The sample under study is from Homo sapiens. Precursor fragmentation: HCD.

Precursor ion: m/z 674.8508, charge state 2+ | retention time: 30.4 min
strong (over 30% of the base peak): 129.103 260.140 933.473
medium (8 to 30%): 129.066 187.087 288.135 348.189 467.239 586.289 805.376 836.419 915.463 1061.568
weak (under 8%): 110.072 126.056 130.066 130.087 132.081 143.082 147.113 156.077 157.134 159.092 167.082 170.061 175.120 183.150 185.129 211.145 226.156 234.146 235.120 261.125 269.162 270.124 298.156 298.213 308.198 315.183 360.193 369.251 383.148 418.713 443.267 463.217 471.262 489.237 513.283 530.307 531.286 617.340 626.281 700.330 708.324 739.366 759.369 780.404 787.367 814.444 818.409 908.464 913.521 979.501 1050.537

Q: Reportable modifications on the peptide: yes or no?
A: None.

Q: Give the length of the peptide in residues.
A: It contains 12 residues.

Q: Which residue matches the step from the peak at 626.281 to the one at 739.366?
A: A residue mass of 113.084, that of leucine or isoleucine (L/I), matches the observed gap of 113.085.

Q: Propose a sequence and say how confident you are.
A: TWKPPLYDGGSK - confident, 99%

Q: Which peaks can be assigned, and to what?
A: 933.473 y9+; 129.103 y1-H2O+; 260.140 a2+; 836.419 y8+; 288.135 b2+; 467.239 y9++; 586.289 int PPLYD; 915.463 y9-H2O+; 348.189 y4+; 1061.568 y10+; 626.281 y6+; 463.217 y5+; 739.366 y7+; 315.183 int WK; 418.713 y8++; 531.286 y10++; 471.262 int PPLY; 489.237 int PLYD; 308.198 int PPL; 211.145 int PL; 159.092 immonium W; 147.113 y1+; 818.409 y8-H2O+; 513.283 b4+; 234.146 y2+; 226.156 int KP; 183.150 int PL-CO; 130.087 y1-NH3+; 270.124 b2-H2O+